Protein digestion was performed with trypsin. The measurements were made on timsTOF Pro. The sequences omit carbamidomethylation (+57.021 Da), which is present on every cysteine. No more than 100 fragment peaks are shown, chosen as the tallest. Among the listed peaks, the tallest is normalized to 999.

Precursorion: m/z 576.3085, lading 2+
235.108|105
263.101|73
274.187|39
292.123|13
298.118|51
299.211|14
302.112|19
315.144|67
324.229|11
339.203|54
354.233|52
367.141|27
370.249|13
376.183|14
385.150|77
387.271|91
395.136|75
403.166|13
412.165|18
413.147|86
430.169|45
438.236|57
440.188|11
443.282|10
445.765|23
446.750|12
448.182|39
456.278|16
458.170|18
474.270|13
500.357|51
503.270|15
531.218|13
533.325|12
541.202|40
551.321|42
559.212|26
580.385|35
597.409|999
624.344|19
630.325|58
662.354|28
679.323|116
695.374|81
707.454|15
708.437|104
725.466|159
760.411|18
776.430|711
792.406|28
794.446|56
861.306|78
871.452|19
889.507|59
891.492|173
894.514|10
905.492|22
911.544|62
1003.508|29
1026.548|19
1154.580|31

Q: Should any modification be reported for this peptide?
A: Negative.

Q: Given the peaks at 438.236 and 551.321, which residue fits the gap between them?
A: The distance between the peaks is 113.085, which fits the residue mass of leucine or isoleucine (L/I), 113.084.

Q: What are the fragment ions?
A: 438.236 y_3, 551.321 y_4, 776.430 y_6, 889.507 y_7, 263.101 b_2, 376.183 b_3, 662.354 y_5-NH3, 235.108 a_2, 339.203 internal-LPQ, 630.325 internal-PQIYQ

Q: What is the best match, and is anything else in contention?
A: DFLPQIYQK
Confidence: good, 90%

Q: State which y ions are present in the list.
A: y3, y4, y6 and y7.